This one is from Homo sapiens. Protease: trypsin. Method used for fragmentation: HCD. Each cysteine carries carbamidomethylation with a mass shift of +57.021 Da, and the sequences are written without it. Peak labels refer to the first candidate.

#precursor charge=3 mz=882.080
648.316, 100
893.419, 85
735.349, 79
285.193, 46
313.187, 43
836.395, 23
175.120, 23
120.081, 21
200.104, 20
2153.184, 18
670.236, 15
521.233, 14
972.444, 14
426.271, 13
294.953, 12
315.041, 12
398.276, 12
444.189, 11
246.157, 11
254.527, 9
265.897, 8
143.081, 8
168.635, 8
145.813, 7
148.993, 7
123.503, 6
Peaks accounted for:
175.120	y1 +R
246.157	y2 +A
648.316	y6
735.349	y7 +S
836.395	y8 +T
893.419	y9 +G
143.081	b2 +AA
200.104	b3 +G
313.187	b4 +L
426.271	b5 +L
285.193	a4
398.276	a5
120.081	immonium F
Call: AAGLLGANSASFSQASGNM[+15.9949]GTSPSSMAR
Match probability: 0.90
Intensity explained: 77%; Bonds covered: 10 of 27; From protein: Decreased expression in renal and prostate cancer protein (DERPC, P0CG12); Position in protein: 281-308; Observed mass: 2643.218 Da; Residues whose order the peaks leave open: G6-M19, P23-M26